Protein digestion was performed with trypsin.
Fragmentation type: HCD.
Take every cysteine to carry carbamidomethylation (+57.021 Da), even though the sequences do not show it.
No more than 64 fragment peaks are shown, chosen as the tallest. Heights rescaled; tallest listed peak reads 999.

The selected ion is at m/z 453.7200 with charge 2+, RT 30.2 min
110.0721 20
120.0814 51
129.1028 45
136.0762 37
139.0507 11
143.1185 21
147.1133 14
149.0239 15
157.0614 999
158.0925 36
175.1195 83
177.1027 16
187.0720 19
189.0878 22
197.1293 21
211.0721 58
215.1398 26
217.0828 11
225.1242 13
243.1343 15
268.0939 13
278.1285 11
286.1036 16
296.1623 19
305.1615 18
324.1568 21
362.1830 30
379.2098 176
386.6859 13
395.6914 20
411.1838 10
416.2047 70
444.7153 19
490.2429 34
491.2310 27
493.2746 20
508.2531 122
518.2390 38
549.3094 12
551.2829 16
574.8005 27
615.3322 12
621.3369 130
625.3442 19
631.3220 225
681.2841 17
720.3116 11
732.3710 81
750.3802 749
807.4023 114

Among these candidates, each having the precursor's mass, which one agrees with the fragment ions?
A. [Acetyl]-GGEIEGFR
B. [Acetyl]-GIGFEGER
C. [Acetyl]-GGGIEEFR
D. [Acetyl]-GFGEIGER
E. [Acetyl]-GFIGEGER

The answer is A, [Acetyl]-GGEIEGFR. b and y ion matches: 8 for A, 2 for B, 4 for C, 2 for D and 2 for E.

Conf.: very strong
Peak labels: 175.1195 is y1 | 379.2098 is y3 | 508.2531 is y4 | 621.3369 is y5 | 750.3802 is y6 | 807.4023 is y7 | 157.0614 is b2 | 286.1036 is b3 | 158.0925 is y1-NH3 | 305.1615 is y2-NH3 | 362.1830 is y3-NH3 | 490.2429 is y4-H2O | 491.2310 is y4-NH3 | 732.3710 is y6-H2O | 395.6914 is y7-NH3^2+ | 139.0507 is b2-H2O | 268.0939 is b3-H2O | 444.7153 is p-H2O^2+ | 187.0720 is int. GE | 215.1398 is int. EI-CO | 225.1242 is int. EI-H2O | 243.1343 is int. EI | 120.0814 is Imm-F